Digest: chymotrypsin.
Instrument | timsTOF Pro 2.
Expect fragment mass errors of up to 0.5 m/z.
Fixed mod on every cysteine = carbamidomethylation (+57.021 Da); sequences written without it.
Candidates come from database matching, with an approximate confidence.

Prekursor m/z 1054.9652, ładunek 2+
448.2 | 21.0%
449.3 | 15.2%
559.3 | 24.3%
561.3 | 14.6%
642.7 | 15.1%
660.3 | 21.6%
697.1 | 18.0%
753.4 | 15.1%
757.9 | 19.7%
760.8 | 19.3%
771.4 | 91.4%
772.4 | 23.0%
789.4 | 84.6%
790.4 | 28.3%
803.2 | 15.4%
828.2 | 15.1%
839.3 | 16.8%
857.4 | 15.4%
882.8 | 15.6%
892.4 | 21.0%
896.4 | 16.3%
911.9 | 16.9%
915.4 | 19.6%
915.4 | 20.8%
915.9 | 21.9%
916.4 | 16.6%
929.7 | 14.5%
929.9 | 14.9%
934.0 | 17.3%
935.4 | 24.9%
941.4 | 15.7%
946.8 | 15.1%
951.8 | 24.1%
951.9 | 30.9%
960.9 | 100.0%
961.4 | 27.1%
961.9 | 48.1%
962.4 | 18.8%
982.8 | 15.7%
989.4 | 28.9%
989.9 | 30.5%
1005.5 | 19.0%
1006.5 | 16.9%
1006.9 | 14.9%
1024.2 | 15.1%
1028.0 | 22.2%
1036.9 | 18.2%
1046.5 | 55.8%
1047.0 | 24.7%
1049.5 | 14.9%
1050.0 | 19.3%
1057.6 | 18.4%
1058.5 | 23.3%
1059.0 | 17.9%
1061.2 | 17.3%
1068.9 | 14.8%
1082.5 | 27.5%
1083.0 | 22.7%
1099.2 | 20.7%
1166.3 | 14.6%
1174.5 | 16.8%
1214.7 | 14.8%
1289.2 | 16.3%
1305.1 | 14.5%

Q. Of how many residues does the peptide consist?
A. The peptide is 19 residues long.

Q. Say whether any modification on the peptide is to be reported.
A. Nope.

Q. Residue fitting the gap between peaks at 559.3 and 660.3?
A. Gap of 101.0 observed, consistent with residue mass 101.0 for threonine (T).

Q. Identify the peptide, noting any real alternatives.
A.
1) SDVVSATEPCKPCTECVGL 99%

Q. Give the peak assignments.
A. 448.2 -> y4 | 935.4 -> y8 | 559.3 -> b6 | 660.3 -> b7 | 789.4 -> b8 | 1174.5 -> b11 | 960.9 -> b17^2 | 989.9 -> b18^2 | 771.4 -> b8-18 | 772.4 -> b8-18+i | 790.4 -> b8+i

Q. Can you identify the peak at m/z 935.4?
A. m/z 935.4, ion y8, the last 8 residues (PCTECVGL), charge 1+.

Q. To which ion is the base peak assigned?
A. The signal at m/z 960.9 is annotated b17^2: the first 17 residues (SDVVSATEPCKPCTECV), charge 2+.